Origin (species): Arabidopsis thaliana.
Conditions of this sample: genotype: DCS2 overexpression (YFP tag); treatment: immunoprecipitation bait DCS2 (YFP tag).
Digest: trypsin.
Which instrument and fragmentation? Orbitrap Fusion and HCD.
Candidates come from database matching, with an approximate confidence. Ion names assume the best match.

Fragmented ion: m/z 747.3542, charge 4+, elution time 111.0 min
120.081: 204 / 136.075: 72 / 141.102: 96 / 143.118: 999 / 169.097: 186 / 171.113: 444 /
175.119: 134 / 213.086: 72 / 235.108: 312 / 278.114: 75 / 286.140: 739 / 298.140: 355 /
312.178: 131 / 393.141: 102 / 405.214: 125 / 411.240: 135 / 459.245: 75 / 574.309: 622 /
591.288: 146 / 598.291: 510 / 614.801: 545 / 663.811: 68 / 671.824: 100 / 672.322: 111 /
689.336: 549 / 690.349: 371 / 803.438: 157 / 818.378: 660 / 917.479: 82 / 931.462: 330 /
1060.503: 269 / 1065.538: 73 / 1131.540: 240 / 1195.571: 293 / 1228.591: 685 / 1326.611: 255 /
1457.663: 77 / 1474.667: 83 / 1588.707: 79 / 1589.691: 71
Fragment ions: 143.118: a2; 286.140: b3; 1228.591: y10; 818.378: y6; 574.309: y4; 689.336: y5; 614.801: y10++; 171.113: b2; 298.140: PAE internal; 931.462: y7; 1060.503: y8; 1131.540: y9; 120.081: F immonium; 169.097: PA internal; 591.288: PDIQH internal; 175.119: y1; 312.178: y2; 393.141: NYD internal; 141.102: PA-CO internal; 1474.667: y12; 278.114: NY internal; 213.086: PD internal; 136.075: Y immonium
Suggested sequence: GLDFPDIQHVINYDMPAEIEN[Deamidated]YVHR
Probability correct: 0.99
Modified residues: deamidation on N21
Chemical formula: C134H196N34O42S
Calculated mass: 2985.3967 Da
Error: -3.0 ppm
Matched intensity: 73%
Bond coverage: 12 of 24
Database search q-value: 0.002
Residues whose order the peaks leave open: G1-L2, F4-Y13, D14-M15, Y22-V23